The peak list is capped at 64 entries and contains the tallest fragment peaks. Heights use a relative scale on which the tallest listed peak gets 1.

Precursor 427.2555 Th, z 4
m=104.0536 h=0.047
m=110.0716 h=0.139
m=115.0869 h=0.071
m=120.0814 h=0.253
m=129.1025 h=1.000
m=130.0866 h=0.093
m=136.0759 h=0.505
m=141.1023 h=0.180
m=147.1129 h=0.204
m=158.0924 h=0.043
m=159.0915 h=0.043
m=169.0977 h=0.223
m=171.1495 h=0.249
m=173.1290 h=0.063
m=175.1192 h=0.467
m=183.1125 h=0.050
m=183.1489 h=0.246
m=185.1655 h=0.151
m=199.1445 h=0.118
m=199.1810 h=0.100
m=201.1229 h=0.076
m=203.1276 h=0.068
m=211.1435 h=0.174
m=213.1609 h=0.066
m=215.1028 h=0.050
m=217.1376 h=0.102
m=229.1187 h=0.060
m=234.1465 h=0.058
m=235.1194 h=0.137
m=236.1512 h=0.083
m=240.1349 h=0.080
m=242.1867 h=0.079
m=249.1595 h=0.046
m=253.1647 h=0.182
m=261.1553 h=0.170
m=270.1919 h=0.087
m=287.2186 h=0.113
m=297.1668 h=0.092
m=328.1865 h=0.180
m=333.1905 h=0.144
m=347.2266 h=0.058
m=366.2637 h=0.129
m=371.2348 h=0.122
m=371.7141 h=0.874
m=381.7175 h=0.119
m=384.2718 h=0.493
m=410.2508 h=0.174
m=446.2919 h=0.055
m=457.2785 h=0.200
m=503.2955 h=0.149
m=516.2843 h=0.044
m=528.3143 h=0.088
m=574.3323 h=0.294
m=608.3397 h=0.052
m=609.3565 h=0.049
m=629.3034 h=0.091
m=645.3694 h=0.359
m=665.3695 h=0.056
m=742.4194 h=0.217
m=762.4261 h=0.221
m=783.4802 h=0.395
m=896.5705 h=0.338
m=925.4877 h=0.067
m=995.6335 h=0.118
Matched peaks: 147.1129 is y1 | 261.1553 is y2 | 457.2785 is y4 | 528.3143 is y5 | 665.3695 is y6 | 333.1905 is y6++ | 762.4261 is y7 | 381.7175 is y7++ | 925.4877 is y8 | 213.1609 is b2 | 129.1025 is y1-H2O | 130.0866 is y1-NH3 | 185.1655 is a2 | 328.1865 is int(IDV) | 110.0716 is imm(H) | 136.0759 is imm(Y)
First choice: VLKIDVIYPHAPVNK
Estimated confidence: 0.99
Chemical formula: C81H132N20O20
Theoretical neutral mass: 1704.9927 Da
Mass error: +0.1 ppm
Explained intensity: 31%
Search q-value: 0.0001
From protein: Uncharacterized protein YdcI (ydcI, O31489)
Position in protein: 345-359
Taxon: Bacillus subtilis
Neutral mass: 1704.993 Da
Order taken from the database: V1-L2, K3-I7, P12-V13

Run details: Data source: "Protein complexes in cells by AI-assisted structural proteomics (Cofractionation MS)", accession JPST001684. Species sampled: Bacillus subtilis subsp. subtilis str. 168. Recorded for this sample: strain: 168. The peptides result from digestion with trypsin. Acquisition instrument: Q Exactive.